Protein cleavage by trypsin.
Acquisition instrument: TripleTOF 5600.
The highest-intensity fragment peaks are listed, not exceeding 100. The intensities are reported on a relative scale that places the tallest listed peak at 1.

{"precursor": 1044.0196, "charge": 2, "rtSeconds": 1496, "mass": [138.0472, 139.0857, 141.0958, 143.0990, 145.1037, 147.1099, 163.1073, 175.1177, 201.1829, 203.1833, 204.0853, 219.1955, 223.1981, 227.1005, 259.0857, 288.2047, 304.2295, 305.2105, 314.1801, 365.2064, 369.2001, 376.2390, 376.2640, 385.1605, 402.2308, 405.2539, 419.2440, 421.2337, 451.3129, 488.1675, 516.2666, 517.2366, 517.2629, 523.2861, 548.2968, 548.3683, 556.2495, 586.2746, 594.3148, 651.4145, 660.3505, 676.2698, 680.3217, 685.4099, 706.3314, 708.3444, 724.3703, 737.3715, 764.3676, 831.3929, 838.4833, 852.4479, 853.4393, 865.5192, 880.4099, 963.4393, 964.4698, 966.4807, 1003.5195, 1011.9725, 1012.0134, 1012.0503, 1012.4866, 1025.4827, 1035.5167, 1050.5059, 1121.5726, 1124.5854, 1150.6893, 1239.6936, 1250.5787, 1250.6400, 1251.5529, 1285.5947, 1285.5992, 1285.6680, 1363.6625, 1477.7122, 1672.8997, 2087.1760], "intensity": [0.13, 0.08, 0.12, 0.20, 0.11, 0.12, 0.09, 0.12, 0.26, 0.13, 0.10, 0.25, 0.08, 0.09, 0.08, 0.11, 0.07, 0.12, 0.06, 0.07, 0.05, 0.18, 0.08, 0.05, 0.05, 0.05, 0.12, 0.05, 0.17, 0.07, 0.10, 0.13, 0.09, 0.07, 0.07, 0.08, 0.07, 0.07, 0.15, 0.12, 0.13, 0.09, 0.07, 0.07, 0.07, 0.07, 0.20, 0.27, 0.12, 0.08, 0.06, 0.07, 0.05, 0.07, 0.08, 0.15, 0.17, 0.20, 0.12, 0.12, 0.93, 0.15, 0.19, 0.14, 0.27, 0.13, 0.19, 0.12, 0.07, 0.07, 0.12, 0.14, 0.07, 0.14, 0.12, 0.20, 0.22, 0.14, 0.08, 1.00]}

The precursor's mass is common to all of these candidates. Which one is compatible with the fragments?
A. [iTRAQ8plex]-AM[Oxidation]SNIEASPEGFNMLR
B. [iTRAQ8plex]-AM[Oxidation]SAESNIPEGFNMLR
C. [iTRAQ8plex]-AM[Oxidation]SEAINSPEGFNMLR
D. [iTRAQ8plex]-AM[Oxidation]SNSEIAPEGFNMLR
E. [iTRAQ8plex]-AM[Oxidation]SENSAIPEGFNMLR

Final answer: A, [iTRAQ8plex]-AM[Oxidation]SNIEASPEGFNMLR.

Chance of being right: 0.90
Marked peaks: 175.1177 [y1+], 288.2047 [y2+], 305.2105 [tag ion], 419.2440 [y3+], 516.2666 [y4-NH3+], 517.2366 [y9-NH3++], 523.2861 [b2+], 724.3703 [b4+], 737.3715 [y6+], 966.4807 [b6+], 1012.0134 [precursor-CH4SO++], 1035.5167 [precursor-NH3++], 1050.5059 [y9+], 1250.5787 [y11+], 1363.6625 [y12+], 1477.7122 [y13+]